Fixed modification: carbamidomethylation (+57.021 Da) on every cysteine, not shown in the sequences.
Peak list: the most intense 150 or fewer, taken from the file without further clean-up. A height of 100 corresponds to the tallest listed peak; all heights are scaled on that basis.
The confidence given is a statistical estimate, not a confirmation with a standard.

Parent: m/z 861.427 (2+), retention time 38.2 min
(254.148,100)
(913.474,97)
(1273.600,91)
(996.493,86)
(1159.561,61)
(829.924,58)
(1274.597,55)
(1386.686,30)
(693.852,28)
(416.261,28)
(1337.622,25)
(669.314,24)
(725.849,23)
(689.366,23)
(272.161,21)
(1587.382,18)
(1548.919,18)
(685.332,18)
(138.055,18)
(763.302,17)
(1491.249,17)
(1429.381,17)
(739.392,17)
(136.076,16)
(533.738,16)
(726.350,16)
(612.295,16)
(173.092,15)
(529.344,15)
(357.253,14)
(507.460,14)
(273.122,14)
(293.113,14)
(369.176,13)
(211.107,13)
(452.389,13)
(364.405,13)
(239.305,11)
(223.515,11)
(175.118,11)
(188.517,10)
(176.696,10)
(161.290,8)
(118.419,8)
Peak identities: b3-H2O 254.15, y7 913.47, y9-CH4SO 1159.56, y11-CH4SO 1386.69, y11-CH4SO(2+) 693.85, y3 416.26, y10 1337.62, y10(2+) 669.31, y11(2+) 725.85, y5 689.37, b3 272.16, imm(Y) 136.08, y11(2+)+i 726.35, y9(2+) 612.30, b2 173.09, y4 529.34, y1 175.12
First choice: ATVLNYM[Oxidation]SHCIQIR
Reliability: 0.99
Mods: oxidation on M7; Elemental formula: C73H120N22O22S2; Theoretical neutral mass: 1720.8389 Da; Explained intensity: 47%; Order not fixed by the main ion series: A1-T2, Y6-M7, S8-H9, Q12-I13

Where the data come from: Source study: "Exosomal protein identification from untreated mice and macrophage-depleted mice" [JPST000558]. Sample organism: Mus musculus. Conditions of this sample: material: plasma-derived exosomes; treatment: macrophage depletion. The protease here was trypsin. Acquisition instrument: Q Exactive.